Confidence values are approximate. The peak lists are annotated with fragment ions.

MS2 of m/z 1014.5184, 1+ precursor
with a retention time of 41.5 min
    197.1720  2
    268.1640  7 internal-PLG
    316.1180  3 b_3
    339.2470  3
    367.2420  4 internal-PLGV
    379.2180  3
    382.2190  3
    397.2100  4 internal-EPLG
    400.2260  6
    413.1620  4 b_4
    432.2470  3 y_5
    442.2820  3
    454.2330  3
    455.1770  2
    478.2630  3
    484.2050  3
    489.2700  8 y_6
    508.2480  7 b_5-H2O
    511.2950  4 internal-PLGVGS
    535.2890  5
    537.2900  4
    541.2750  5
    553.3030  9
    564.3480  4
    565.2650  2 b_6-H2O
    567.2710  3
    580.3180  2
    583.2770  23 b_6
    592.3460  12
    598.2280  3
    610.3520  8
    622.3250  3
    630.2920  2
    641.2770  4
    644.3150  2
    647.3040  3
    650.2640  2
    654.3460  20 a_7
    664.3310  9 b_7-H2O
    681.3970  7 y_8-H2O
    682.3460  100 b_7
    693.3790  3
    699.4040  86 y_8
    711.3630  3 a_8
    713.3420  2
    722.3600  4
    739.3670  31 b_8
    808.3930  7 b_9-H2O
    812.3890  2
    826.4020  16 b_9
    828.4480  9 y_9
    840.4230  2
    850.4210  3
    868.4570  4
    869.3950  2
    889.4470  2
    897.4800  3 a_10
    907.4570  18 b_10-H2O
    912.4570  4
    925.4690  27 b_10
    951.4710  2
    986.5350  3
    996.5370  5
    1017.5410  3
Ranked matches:
- GEEPLGVGSVA (0.99)
PTMs: none; Theoretical neutral mass: 1013.5029 Da; From protein: Histidine--tRNA ligase, cytoplasmic (HARS1, P12081); Taxon: Homo sapiens

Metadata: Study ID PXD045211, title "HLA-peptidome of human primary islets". Organism(s): Homo sapiens. The sample: material: pancreatic islets; clinical group: non-diabetic donor; treatment: none (untreated); extract: HLA class I-bound peptides (W6/32 immunoprecipitation). The samples were not digested with a protease. Measured on timsTOF SCP.